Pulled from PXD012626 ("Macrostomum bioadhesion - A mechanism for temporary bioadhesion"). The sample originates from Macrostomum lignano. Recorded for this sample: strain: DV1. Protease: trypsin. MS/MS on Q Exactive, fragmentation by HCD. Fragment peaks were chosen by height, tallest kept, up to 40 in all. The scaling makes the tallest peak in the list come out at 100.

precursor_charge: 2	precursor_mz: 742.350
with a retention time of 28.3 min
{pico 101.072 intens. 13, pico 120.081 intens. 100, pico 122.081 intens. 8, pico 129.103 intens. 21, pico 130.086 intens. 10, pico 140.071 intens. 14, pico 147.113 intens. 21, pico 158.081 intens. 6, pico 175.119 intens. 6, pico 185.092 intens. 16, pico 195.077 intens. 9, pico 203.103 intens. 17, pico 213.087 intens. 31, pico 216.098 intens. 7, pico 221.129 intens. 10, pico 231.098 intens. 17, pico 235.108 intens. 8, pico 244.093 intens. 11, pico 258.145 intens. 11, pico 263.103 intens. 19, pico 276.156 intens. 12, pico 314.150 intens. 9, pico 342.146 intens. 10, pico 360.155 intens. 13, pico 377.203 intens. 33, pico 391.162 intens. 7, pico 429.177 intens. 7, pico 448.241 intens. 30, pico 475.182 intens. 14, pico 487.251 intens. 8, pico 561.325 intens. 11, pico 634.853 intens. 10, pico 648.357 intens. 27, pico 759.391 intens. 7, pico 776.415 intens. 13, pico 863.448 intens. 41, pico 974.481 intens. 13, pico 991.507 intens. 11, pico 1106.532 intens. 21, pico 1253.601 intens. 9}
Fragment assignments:
- y1, 147.113
- y2, 276.156
- y3, 377.203
- y4, 448.241
- y5, 561.325
- y6, 648.357
- y7, 776.415
- y8, 863.448
- y9, 991.507
- y10, 1106.532
- y11, 1253.601
- b2, 231.098
- y1-18, 129.103
- y1-17, 130.086
- y2-18, 258.145
- y7-17, 759.391
- y9-17, 974.481
- y9-18(2+), 487.251
- b2-18, 213.087
- b3-18, 360.155
- b4-18, 475.182
- a2, 203.103
- int(QS), 216.098
- int(FD-28), 235.108
- int(DQ), 244.093
- int(FD), 263.103
- int(FDQ), 391.162
- imm Q, 101.072
- imm F, 120.081
Leading candidate: ETFDQSQSLATEK
Assignment confidence: 0.99
Modified residues: none | Formula: C62H98N16O26 | Theoretical neutral mass: 1482.6838 Da | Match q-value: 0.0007 | Neutral mass: 1482.685 Da | Residues the ladder does not order: E1-T2